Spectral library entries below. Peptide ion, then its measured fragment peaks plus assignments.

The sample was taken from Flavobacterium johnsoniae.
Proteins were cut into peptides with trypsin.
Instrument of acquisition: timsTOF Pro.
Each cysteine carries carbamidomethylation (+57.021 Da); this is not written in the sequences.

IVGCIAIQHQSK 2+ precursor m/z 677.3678
199.102 , 7 | 214.333 , 7
248.112 , 11 | 270.177 , 13 "b3"
281.174 , 8 | 299.115 , 14
317.124 , 9 | 324.091 , 12
339.199 , 23 | 363.201 , 11
379.208 , 9 "internal IQH" | 394.186 , 11 "internal QHQ"
402.183 , 9 "internal GCIA" | 404.212 , 9
419.222 , 12 | 423.226 , 10
425.206 , 15 | 430.207 , 9 "b4"
431.225 , 12 | 452.285 , 12
454.287 , 13 | 469.276 , 11
484.310 , 9 | 499.263 , 32 "y4"
515.300 , 10 | 542.781 , 9 "y9^2"
549.795 , 12 | 564.807 , 12
571.280 , 16 | 571.294 , 36 "y10^2"
582.293 , 7 | 586.335 , 8
595.814 , 13 "b11-NH3^2" | 598.332 , 10
600.348 , 8 | 610.295 , 9 "y5-NH3"
612.330 , 8 | 620.819 , 40 "y11^2"
625.813 , 13 | 626.280 , 8
627.322 , 35 "y5" | 656.390 , 8
661.842 , 25 | 662.354 , 26
669.871 , 10 | 670.363 , 52
670.856 , 83 | 679.369 , 100
707.387 , 9 | 714.438 , 9
740.404 , 20 "y6" | 742.421 , 9
745.380 , 8 | 794.434 , 7
811.441 , 56 "y7" | 842.435 , 9
910.433 , 7 | 924.529 , 46 "y8"
1034.545 , 8 | 1081.522 , 10
1084.568 , 13 "y9" | 1116.578 , 11
1141.584 , 43 "y10" | 1142.581 , 56 "y10 13C"
P(correct): 0.99

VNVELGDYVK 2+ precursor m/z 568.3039
244.093 , 6 | 298.157 , 9
322.183 , 8 | 336.119 , 8 "internal GDY"
338.140 , 7 | 351.162 , 6
352.181 , 7 | 386.172 , 9
397.208 , 49 | 398.179 , 5
430.233 , 9 | 435.195 , 16
441.280 , 5 | 449.199 , 6 "internal LGDY"
457.249 , 10 | 459.272 , 8
463.224 , 8 | 467.741 , 14
479.270 , 7 | 491.076 , 7
503.268 , 5 | 507.740 , 8
509.239 , 8 | 510.255 , 9 "y9-NH3^2"
520.279 , 12 | 524.724 , 7
533.299 , 17 | 545.197 , 7
548.281 , 7 | 556.312 , 9
560.290 , 13 | 573.333 , 6
579.240 , 5 | 580.258 , 9
581.273 , 5 | 581.291 , 77 "y5"
610.205 , 10 | 618.061 , 8
635.308 , 9 | 645.346 , 15
652.315 , 6 | 669.355 , 5
694.378 , 100 "y6" | 700.476 , 6
726.244 , 9 | 739.279 , 5
788.327 , 6 | 807.412 , 5
823.415 , 71 "y7" | 872.495 , 11
873.444 , 6 | 874.390 , 5
890.416 , 9 "b8" | 898.989 , 8
922.484 , 98 "y8" | 964.493 , 6
969.476 , 5 | 981.419 , 8
1018.498 , 22 | 1032.493 , 6
1036.522 , 8 "y9" | 1037.541 , 34
1038.251 , 5 | 1048.501 , 5
P(correct): 0.99

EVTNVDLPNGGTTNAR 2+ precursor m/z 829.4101
229.120 , 9 "b2" | 240.131 , 9
246.150 , 8 | 314.156 , 7
330.165 , 7 "b3" | 407.197 , 7
416.219 , 7 | 430.190 , 8
432.189 , 7 | 444.212 , 15 "b4"
461.250 , 6 "y4" | 471.247 , 6
497.272 , 6 | 498.226 , 8
498.257 , 5 | 515.278 , 7
527.274 , 7 | 529.268 , 5
543.280 , 14 "b5" | 546.658 , 11
551.278 , 8 | 566.302 , 4
566.318 , 6 | 567.252 , 6
570.266 , 7 | 623.260 , 8
640.298 , 6 "b6-H2O" | 641.261 , 5
642.280 , 13 | 658.306 , 10 "b6"
672.320 , 4 | 699.290 , 7
714.319 , 6 | 715.356 , 6 "y14^2"
725.382 , 5 | 726.372 , 6
730.346 , 7 | 731.331 , 6
743.388 , 6 | 753.373 , 5 "b7-H2O"
770.059 , 4 | 771.384 , 15 "b7"
790.391 , 17 "y8" | 793.368 , 8
804.284 , 5 | 819.394 , 11
820.922 , 8 | 821.898 , 9
826.389 , 7 | 887.093 , 3
887.434 , 100 "y9" | 927.436 , 5
940.498 , 6 | 1000.516 , 8 "y10"
1001.553 , 3 | 1071.541 , 6
1115.550 , 27 "y11" | 1197.588 , 5 "b12"
1214.614 , 6 "y12" | 1215.604 , 7
1295.594 , 4 | 1328.655 , 4 "y13"
1491.649 , 4 | 1654.803 , 92
P(correct): 0.99